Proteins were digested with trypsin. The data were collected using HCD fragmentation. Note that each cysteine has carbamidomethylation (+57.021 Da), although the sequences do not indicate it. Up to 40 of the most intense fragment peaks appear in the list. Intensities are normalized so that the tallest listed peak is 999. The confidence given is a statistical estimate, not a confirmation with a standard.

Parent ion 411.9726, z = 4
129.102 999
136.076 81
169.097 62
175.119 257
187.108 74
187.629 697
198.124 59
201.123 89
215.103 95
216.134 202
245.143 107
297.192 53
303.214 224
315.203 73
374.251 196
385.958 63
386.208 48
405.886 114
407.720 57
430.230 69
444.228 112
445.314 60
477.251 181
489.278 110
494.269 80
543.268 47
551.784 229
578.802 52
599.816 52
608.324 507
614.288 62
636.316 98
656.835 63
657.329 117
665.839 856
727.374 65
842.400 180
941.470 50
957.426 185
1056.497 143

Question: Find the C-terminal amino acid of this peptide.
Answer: Arginine [R].

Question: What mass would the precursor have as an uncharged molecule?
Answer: 1643.861 Da = 4 × (m/z − 1.00728).

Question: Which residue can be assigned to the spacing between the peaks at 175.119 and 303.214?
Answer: The two peaks differ by 128.095; this matches lysine (K), residue mass 128.095.

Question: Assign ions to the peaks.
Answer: 175.119: y1 | 187.108: internal-VD-28 | 187.629: y3^2 | 198.124: b2-18 | 215.103: internal-VD | 216.134: b2 | 245.143: y4^2 | 297.192: b3-18 | 303.214: y2 | 315.203: b3 | 374.251: y3 | 405.886: y10^3 | 430.230: b4 | 444.228: y11^3 | 477.251: y12^3 | 489.278: y4 | 494.269: y8^2 | 543.268: y9-17^2 | 551.784: y9^2 | 578.802: b10^2 | 599.816: y10-17^2 | 608.324: y10^2 | 636.316: b11^2 | 656.835: y11-18^2 | 657.329: y11-17^2 | 665.839: y11^2 | 727.374: b13-17^2

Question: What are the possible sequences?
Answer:
- SKVDLDRLNDDAKR: high

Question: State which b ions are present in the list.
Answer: b2, b3, b4, b10 and b11.

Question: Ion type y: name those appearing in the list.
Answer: y1, y2, y3, y4, y8, y9, y10, y11 and y12.

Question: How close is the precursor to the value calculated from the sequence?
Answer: Using the theoretical m/z of 411.9721, one obtains an error of +1.3 ppm.

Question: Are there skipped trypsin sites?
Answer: 3 missed, following K2, R7 and K13.